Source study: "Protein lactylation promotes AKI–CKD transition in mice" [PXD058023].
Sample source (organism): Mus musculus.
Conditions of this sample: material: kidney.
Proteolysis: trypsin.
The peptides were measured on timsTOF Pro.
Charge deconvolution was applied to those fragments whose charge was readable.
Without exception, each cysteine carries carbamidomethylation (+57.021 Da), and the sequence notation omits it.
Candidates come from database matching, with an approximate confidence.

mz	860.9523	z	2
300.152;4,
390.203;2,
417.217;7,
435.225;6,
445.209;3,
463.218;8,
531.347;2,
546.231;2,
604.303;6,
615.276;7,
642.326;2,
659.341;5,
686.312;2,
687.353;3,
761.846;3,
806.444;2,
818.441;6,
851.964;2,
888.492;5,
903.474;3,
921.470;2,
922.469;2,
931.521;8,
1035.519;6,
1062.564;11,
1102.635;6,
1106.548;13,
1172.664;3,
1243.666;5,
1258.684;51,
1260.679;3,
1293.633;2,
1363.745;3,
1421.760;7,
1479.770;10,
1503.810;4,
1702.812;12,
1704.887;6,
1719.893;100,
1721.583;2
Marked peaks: 300.152 -> b3; 435.225 -> a4; 445.209 -> b4-H2O; 463.218 -> b4; 604.303 -> y8; 659.341 -> b6; 818.441 -> y9; 903.474 -> b8; 931.521 -> y10; 1062.564 -> y11; 1258.684 -> y13; 1421.760 -> y14
Possible peptides:
- EIGYPVMIK(hib)ASAGGGGK (30%)
- EIGYPVMIKASAGGGGK(hib) (5%)
- something else (65%)
Localization is not certain.
Measured neutral mass: 1719.890 Da